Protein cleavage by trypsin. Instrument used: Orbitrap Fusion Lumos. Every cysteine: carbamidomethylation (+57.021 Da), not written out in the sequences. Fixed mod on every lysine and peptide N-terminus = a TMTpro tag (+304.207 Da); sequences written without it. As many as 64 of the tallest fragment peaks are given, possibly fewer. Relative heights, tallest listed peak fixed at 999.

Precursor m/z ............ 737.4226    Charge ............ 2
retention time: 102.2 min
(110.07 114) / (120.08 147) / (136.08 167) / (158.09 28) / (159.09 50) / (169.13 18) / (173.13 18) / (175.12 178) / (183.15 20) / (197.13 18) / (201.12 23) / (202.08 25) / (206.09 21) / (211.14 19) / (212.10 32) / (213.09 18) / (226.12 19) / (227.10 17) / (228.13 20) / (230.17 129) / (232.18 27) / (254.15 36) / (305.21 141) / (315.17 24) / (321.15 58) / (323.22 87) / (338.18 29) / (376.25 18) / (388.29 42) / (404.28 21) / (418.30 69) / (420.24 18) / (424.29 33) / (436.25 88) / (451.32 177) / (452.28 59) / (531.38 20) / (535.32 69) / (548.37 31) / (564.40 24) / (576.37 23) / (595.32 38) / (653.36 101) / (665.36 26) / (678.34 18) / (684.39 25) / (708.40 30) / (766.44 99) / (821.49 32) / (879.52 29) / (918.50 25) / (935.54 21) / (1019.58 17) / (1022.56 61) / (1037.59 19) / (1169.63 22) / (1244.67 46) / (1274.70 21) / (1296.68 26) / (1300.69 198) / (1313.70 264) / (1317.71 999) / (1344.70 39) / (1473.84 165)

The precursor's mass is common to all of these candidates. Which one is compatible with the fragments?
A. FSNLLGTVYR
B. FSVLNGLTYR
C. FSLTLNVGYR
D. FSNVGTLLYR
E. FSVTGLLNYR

Answer: A (FSNLLGTVYR). Matched b and y fragment ions: 11 for A, 5 for B, 5 for C, 7 for D and 5 for E.

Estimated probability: 99%
Fragment matches:
y_1 175.12
y_2 338.18
y_5 595.32
y_6 708.40
y_7 821.49
y_9 1022.56
b_1 452.28
b_3 653.36
b_4 766.44
b_5 879.52
b_7 1037.59
y_1-NH3 158.09
y_2-NH3 321.15
y_8-NH3 918.50
b_7-H2O 1019.58
a_1 424.29
precursor 1473.84
internal SNL 315.17
imm. F 120.08
imm. Y 136.08
tag ion 305.21